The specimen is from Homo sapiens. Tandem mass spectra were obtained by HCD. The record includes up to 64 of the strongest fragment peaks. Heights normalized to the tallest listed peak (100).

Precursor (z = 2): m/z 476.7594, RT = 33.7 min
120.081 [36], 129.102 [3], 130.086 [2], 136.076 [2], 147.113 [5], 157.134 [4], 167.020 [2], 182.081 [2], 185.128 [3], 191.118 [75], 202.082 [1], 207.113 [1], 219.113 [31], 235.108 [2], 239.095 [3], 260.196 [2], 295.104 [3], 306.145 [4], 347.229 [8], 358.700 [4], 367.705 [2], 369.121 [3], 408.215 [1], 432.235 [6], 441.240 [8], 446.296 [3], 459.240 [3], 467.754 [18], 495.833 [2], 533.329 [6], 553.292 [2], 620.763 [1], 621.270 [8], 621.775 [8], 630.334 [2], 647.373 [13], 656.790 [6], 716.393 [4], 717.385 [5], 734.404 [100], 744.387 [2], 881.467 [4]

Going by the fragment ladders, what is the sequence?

A precursor at m/z 476.7594 with charge 2+ means a neutral mass of 951.504 Da.

y-ion ladder, read starting at the C-terminus, from H2O plus a proton (19.018):
y1 147.113: +128.095 = K
y2 260.196: +113.083 = L/I
y3 347.229: +87.033 = S
y4 446.296: +99.067 = V
y5 533.329: +87.033 = S
y6 647.373: +114.044 = N
y7 734.404: +87.031 = S
y8 881.467: +147.063 = F
Subtracting the last y ion from MH+: 71.04 = A

b series read N-terminus first; origin at a proton (1.007):
b2 219.113: +218.106 = a gap consistent with A + F
b3 306.145: +87.032 = S

The peptide that matches is AFSNSVSLK, with a calculated mass of 951.503 Da. These steps cannot tell L from I.

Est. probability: 0.99
Annotation: 734.404 y7, 191.118 a2, 120.081 imm F, 219.113 b2, 467.754 parent-H2O++, 647.373 y6, 347.229 y3, 441.240 y8++, 533.329 y5, 432.235 y8-H2O++, 147.113 y1, 358.700 y7-H2O++, 716.393 y7-H2O, 881.467 y8, 306.145 b3, 129.102 y1-H2O, 446.296 y4, 235.108 internal FS, 260.196 y2, 367.705 y7++, 130.086 y1-NH3, 207.113 internal FS-CO, 202.082 internal SN